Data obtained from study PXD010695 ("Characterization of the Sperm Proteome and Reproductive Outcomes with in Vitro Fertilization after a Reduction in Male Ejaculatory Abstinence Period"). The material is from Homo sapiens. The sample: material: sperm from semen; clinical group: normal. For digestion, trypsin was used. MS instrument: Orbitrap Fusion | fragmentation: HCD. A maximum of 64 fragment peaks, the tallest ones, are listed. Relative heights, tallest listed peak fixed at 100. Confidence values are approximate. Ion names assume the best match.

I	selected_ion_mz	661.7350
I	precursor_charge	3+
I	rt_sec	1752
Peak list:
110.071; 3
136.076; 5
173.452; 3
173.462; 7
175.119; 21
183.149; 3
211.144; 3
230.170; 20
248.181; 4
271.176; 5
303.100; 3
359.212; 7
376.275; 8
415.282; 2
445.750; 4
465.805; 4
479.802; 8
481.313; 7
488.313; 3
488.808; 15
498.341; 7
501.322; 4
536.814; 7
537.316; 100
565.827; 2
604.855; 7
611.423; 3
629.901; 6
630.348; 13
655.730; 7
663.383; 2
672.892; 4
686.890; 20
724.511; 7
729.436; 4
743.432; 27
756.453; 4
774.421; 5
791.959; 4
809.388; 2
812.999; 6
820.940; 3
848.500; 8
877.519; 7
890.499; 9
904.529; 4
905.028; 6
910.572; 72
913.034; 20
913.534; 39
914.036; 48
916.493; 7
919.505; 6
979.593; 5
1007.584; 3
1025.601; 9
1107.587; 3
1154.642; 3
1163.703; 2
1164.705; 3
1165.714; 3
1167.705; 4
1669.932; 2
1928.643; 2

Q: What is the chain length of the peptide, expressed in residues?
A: Residue count: 13.

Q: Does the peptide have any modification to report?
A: Yes, list a TMT 6/10/11-plex tag on the N-terminus, a TMT 6/10/11-plex tag on K3 and deamidation on N5.

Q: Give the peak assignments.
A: 175.119 [y1+ +R]; 498.341 [y4+ +PIL]; 611.423 [y5+ +L]; 724.511 [y6+ +L]; 910.572 [y8+ +GE]; 1025.601 [y9+ +N(deam)]; 1154.642 [y10+ +E]; 756.453 [y11++ +K(tmt)]; 812.999 [y12++ +L]; 359.212 [b1+ +(tmt)-E]; 415.282 [b3++ +LK(tmt)]; 479.802 [b4++ +E]; 537.316 [b5++ +N(deam)]; 565.827 [b6++ +G]; 630.348 [b7++ +E]; 686.890 [b8++ +L]; 743.432 [b9++ +L]; 791.959 [b10++ +P]; 848.500 [b11++ +I]; 271.176 [y2-NH3+]; 481.313 [y4-NH3+]; 1007.584 [y9-H2O+]; 655.730 [parent-H2O+++]; 183.149 [int(LP-CO)]; 211.144 [int(LP)]; 230.170 [whole tag]

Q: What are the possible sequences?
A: {"(tmt)-ELK(tmt)EN(deam)GELLPILR": "confident, 99%"}